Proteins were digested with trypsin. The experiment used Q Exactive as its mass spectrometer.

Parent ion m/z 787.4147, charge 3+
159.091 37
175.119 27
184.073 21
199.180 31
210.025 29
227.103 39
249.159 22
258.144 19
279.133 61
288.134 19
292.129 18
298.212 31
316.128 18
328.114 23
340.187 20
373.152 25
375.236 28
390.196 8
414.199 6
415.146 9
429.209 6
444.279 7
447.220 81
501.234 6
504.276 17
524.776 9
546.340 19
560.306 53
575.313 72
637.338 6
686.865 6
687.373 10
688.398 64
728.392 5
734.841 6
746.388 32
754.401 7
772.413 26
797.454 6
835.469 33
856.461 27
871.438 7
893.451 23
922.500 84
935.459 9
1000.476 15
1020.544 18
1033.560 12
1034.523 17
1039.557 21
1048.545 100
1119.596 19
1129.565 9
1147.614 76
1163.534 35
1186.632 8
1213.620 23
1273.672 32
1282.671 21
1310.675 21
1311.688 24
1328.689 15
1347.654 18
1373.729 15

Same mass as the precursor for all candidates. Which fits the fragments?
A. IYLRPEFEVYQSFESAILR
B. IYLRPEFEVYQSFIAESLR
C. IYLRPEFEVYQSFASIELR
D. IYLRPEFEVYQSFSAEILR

Select B (IYLRPEFEVYQSFIAESLR).

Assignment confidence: 99%
Interpreted peaks: 1048.545 b8, 922.500 y8, 1147.614 b9, 575.313 y5, 688.398 y6, 835.469 y7, 375.236 y3, 175.119 y1, 1311.688 b10 isotope, 1213.620 y10, 249.159 a2, 1310.675 b10, 546.340 b4, 1020.544 a8, 504.276 y4, 524.776 b8(2+)